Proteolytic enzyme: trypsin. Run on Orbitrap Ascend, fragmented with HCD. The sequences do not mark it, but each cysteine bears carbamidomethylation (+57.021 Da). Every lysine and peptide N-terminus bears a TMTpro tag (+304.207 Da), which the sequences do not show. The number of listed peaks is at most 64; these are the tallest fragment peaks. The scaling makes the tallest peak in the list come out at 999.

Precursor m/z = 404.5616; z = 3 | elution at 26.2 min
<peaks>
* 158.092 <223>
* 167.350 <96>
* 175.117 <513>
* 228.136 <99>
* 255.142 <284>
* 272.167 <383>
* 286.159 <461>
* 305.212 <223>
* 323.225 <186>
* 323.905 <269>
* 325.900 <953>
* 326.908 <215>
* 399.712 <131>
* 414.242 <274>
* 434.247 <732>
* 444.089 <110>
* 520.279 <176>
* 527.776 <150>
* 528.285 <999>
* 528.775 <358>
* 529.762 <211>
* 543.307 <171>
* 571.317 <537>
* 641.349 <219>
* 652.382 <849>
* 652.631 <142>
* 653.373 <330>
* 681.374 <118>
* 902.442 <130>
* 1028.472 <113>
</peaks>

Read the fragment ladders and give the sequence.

The uncharged mass of the precursor at m/z 404.5616 (3+) is 1210.663 Da.

y fragments, read from the C-terminus, starting with one water and one proton (19.018):
y1 175.117: +156.099 = R
y2 272.167: +97.050 = P
y4 414.242: +142.075 = perhaps A + A
y5 528.285: +114.043 = N
MH+ - last y ion: 683.39 = a gap of unknown composition

b series (read from the N-terminus; start 1.007, a proton):
b1 434.247: +433.240 = E with the terminal +304.21
b2 571.317: +137.070 = H

Between the cleavages of b 571.317 and y 528.285, by the precursor mass: 113.08 = L/I

These singly charged ions give only part of the sequence: EHLN[142.075 Da]PR. Read L as L or I.

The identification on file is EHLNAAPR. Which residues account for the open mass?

142.075 Da is AA, whose residues add up to 142.074.
Its calculated mass is 1210.674 Da, and the precursor gives 1210.663.

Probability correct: 99%
Assignments: y1-NH3 158.09; y1 175.12; y2-NH3 255.14; y2 272.17; b2 2+ 286.16; tag ion 305.21; y4 414.24; b1 434.25; y5 528.29; a2 543.31; b2 571.32